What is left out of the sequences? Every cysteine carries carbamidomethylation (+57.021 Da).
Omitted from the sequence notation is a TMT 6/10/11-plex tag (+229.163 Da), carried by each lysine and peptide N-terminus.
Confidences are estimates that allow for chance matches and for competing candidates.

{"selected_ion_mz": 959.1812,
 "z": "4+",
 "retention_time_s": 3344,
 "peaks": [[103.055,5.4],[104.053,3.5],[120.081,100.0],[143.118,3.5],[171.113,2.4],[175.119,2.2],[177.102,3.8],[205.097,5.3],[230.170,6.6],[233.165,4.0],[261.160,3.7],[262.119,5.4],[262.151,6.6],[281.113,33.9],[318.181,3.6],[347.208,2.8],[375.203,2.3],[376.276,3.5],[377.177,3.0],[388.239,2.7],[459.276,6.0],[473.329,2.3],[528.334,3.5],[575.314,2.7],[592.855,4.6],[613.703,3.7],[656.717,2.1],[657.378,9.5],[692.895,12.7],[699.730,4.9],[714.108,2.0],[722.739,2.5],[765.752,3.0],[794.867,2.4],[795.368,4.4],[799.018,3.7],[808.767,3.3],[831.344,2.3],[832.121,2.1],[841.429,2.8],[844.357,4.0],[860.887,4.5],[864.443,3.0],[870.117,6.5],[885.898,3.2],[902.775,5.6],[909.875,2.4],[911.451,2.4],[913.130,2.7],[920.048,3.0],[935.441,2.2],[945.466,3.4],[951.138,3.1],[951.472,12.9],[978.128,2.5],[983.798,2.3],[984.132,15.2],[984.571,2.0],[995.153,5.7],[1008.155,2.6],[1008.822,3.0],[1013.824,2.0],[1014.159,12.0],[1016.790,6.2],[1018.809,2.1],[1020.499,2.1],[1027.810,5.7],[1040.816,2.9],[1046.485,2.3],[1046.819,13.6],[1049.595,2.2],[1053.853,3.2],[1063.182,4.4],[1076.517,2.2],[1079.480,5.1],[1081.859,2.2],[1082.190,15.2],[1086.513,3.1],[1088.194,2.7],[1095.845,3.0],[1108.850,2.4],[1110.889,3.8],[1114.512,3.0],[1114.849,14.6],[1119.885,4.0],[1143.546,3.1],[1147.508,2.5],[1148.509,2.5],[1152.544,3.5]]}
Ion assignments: 281.113: y(2) +FD; 388.239: b(2) +SA; 459.276: b(3) +A; 528.334: b(7)^2; 592.855: b(8)^2 +E; 657.378: b(9)^2 +E; 692.895: b(10)^2 +A; 920.048: b(12)^2 +PK; 613.703: b(12)^3; 984.571: b(13)^2 +E; 656.717: b(13)^3; 699.730: b(14)^3 +E; 841.429: b(17)^3 +S[Phospho]EE; 935.441: b(19)^3 +S[Phospho]D; 1016.790: b(21)^3 +ED; 1079.480: b(23)^3 +MG; 1147.508: b(25)^3 +FG; 143.118: int GL-CO; 171.113: int GL; 177.102: int GF-CO; 205.097: int GF; 233.165: int LF-CO; 261.160: int LF; 262.119: int GFG; 318.181: int FGL; 375.203: int GFGL; 104.053: imm M; 120.081: imm F; 230.170: tag ion
Peptide candidates:
1. SAAPAAKEEAPKEES[Phospho]EES[Phospho]DEDMGFGLFD (confident)
Modified residues: phosphorylation on S15 and phosphorylation on S18
Chemical formula: C150[13C]12H250N33[15N]3O64P2S
Theoretical neutral mass: 3832.6924 Da
Precursor mass error: +0.9 ppm
Matched intensity: 50%
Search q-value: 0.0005
Protein match: 60S acidic ribosomal protein P0 (rplp0, Q6P5K3)
Protein positions: 289-316
Observed mass: 3832.696 Da
Order not fixed by the main ion series: S1-A2, P4-K7, P11-K12, S15-E17, S18-D19, E20-D21, M22-G23, F24-G25, F27-D28

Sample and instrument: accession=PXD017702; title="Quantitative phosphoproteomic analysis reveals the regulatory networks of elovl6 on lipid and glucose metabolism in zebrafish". The sample under study is from Danio rerio. Experimental condition: material: liver; extract: IMAC phosphopeptide enrichment; tmt mix: wild type and elovl6 knockout livers. The digestion used trypsin. Fragmentation: HCD; instrument: Q Exactive Plus.